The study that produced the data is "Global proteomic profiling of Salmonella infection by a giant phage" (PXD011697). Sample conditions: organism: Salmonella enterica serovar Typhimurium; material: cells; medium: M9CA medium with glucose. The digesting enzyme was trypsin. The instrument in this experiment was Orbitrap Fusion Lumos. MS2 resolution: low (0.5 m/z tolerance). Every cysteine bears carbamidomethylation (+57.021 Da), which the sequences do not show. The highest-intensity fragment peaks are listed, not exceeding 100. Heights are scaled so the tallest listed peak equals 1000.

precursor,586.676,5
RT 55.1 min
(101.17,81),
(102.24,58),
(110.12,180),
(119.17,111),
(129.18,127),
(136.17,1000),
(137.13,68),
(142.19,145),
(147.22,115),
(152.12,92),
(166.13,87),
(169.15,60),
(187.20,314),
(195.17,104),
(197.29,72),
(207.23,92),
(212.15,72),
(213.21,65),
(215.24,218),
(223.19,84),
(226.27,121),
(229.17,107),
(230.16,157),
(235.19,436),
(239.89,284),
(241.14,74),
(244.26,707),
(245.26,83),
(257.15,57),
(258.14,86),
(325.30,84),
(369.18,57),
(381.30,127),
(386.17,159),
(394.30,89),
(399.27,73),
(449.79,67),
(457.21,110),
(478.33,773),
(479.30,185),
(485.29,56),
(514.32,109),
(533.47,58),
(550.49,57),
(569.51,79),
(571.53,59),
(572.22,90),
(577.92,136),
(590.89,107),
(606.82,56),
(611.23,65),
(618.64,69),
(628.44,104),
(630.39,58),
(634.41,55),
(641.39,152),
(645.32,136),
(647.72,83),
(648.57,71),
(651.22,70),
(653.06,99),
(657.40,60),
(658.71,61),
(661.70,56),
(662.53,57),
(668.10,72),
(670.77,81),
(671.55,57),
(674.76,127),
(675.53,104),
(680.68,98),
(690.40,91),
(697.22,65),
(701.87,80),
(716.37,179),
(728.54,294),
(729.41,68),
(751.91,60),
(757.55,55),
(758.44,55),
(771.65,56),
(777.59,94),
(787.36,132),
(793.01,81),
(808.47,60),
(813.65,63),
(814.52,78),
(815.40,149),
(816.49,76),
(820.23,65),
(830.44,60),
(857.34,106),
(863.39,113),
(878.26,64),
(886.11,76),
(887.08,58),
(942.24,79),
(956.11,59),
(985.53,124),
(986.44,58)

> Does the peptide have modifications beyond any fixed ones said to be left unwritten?
Yes. Modification(s): oxidation on M6.

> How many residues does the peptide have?
A total of 25 residues.

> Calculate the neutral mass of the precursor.
Computed: 2928.344 Da. Method: (m/z − 1.00728) × 5.

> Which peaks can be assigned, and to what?
immonium Y 136.17
y4 478.33
y2 244.26
a2 187.20
y6 728.54
y4^2+ 239.89
b2 215.24
y4 isotope 479.30
immonium H 110.12
y5 641.39
y7 815.40
y1-H2O 129.18
y3 381.30
y9 985.53
y2-H2O 226.27
y1 147.22
b7 863.39
y12^2+ 647.72
b2-H2O 197.29
y6 isotope 729.41
y9 isotope 986.44

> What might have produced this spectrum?
  LTEEQM(ox)DNFRQEVHGNGLSSYPHPK (99%)

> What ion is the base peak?
Ion immonium Y is the peak at m/z 136.17: the immonium ion of tyrosine.

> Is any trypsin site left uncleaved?
The sequence shows 1: after R10.

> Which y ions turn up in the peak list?
y1, y2, y3, y4, y5, y6, y7, y9 and y12.

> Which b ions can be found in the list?
b2 and b7.